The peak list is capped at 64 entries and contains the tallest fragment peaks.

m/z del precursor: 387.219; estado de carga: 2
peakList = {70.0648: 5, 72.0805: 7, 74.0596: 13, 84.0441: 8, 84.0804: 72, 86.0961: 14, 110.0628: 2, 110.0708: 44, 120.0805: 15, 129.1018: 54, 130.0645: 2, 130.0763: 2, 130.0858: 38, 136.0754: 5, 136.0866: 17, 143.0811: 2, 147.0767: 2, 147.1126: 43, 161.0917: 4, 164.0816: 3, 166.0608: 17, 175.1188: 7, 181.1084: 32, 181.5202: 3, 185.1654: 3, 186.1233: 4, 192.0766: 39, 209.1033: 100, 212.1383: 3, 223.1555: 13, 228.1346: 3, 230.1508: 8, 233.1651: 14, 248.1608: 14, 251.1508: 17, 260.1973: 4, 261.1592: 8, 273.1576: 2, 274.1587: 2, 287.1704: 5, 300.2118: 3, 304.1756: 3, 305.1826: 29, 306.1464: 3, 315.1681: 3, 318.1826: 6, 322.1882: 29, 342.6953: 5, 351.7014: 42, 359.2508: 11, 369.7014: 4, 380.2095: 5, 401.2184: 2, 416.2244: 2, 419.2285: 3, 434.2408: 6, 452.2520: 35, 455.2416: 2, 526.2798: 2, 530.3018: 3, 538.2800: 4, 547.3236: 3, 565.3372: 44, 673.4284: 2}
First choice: AHLFGTK
P(correct): 99%
Elemental formula: C36H56N10O9; Calculated monoisotopic mass: 772.4232 Da; Explained intensity: 79%; Bonds covered: 6 of 6; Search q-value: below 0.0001; Protein match: Plastid-lipid-associated protein 11 (KIW84_034906, A0A9D4Y424); Organism: Pisum sativum; Stretches of unproven order: none
Ions assigned: {"imm(T)": 74.0596, "imm(K-NH3)": 84.0804, "imm(L/I)": 86.0961, "imm(H)": 110.0708, "imm(F)": 120.0805, "y1-H2O+": 129.1018, "y1-NH3+": 130.0858, "y1+": 147.1126, "a2+": 181.1084, "b2+": 209.1033, "HL-CO internal": 223.1555, "y2-H2O+": 230.1508, "LF-CO internal": 233.1651, "y2+": 248.1608, "HL internal": 251.1508, "LF internal": 261.1592, "y3-H2O+": 287.1704, "b3-H2O+": 304.1756, "y3+": 305.1826, "FGT internal": 306.1464, "LFG internal": 318.1826, "b3+": 322.1882, "y6-H2O++": 342.6953, "y6++": 351.7014, "LFGT internal": 419.2285, "y4-H2O+": 434.2408, "y4+": 452.2520, "HLFG internal": 455.2416, "b5+": 526.2798, "y5-H2O+": 547.3236, "y5+": 565.3372}

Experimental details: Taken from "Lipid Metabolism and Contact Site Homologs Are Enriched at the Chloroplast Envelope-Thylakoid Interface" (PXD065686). Sample species: Lathyrus oleraceus. The sample: material: chloroplast membrane fraction; extract: sucrose gradient membrane fraction, in-gel tryptic digest. Peptides were produced with trypsin as the protease. Run on Orbitrap Eclipse.